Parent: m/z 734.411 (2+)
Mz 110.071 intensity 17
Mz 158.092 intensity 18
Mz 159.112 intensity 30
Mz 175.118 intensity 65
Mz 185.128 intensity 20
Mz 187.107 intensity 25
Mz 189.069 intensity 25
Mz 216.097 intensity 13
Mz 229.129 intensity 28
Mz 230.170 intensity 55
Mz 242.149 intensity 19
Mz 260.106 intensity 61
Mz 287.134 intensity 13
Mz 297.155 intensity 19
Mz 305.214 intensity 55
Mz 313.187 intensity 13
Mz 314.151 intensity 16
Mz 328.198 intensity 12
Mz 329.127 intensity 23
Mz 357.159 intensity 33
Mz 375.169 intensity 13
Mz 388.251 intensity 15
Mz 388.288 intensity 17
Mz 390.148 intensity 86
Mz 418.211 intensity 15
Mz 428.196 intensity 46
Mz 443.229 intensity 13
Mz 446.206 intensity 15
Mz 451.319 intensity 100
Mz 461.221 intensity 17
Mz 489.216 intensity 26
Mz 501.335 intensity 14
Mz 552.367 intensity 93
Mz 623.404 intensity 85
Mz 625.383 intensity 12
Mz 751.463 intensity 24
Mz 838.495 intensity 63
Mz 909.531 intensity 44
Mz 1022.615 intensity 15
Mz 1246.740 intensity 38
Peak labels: a(2) 159.112 | internal AL 185.128 | b(2) 187.107 | internal MG 189.069 | internal SQ 216.097 | internal GAL 242.149 | internal MGA 260.106 | internal ASQ 287.134 | cleaved tag 305.214 | internal GALA 313.187 | b(4)-H2O 357.159 | b(4) 375.169 | a(5) 418.211 | b(5)-H2O 428.196 | b(5) 446.206 | y(1) 451.319 | y(2) 552.367 | y(3) 623.404 | y(4) 751.463 | y(5) 838.495 | y(6) 909.531 | y(7) 1022.615
Top hit: SVMGALASQATK(tmtpro)
Estimated probability: 99%
Monoisotopic mass: 1466.8088 Da | Organism: Mus musculus

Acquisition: This one is from Mus musculus. Conditions of this sample: material: chondrocytes; extract: total protein (unenriched); fraction: 04. Digested with trypsin. Acquisition instrument: Orbitrap Fusion Lumos.